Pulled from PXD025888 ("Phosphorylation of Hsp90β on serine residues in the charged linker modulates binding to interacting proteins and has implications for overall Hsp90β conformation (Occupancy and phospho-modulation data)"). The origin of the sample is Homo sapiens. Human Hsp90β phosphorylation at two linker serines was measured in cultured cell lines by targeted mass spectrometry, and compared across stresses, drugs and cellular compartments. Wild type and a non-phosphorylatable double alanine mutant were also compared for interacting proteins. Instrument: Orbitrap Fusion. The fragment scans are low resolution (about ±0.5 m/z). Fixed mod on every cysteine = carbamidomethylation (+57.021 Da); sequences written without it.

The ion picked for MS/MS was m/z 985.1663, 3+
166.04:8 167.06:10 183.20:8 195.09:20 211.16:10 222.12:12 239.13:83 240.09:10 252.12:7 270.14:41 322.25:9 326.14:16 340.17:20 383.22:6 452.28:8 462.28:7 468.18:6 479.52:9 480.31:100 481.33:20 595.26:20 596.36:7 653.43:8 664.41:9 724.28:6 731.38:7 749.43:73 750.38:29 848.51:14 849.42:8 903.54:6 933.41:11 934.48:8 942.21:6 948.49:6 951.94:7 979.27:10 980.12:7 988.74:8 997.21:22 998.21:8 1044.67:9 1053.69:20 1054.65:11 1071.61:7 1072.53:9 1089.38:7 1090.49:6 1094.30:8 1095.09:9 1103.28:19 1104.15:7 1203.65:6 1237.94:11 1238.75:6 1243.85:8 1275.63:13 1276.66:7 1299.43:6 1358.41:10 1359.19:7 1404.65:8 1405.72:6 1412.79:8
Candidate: THTQGQAFSLSVFHHWQIVPGDPLDK[Label:13C(6)15N(2)] 99%
Modified residues: a heavy SILAC label on K26
Chemical formula: C129[13C]6H197N35[15N]2O38
Calculated mass: 2952.4762 Da
Explained intensity: 74%
Bond coverage: 16 of 25
Protein: 116 kDa U5 small nuclear ribonucleoprotein component (EFTUD2, Q15029)
Organism: Homo sapiens
Measured neutral mass: 2952.477 Da
Interpreted peaks:
211.16  a2
222.12  b2-NH3
239.13  b2
252.12  y2-H2O
270.14  y2
322.25  b3-H2O
340.17  b3
383.22  y3
462.28  y4-H2O
468.18  b4
480.31  y4
481.33  y4 13C
595.26  y5
596.36  y5 13C
653.43  b6
724.28  b7
731.38  y7-H2O
749.43  y7
750.38  y7 13C
848.51  y8
849.42  y8 13C
942.21  y16 2+
979.27  p-H2O 3+
997.21  b17 2+
1044.67  b18-H2O 2+
1053.69  b18 2+
1072.53  y10-NH3
1094.30  b19-H2O 2+
1103.28  b19 2+
1237.94  b22 2+
1243.85  y22 2+
1275.63  y11
1276.66  y11 13C
1358.41  y24 2+
1404.65  b13
1405.72  b13 13C
1412.79  y12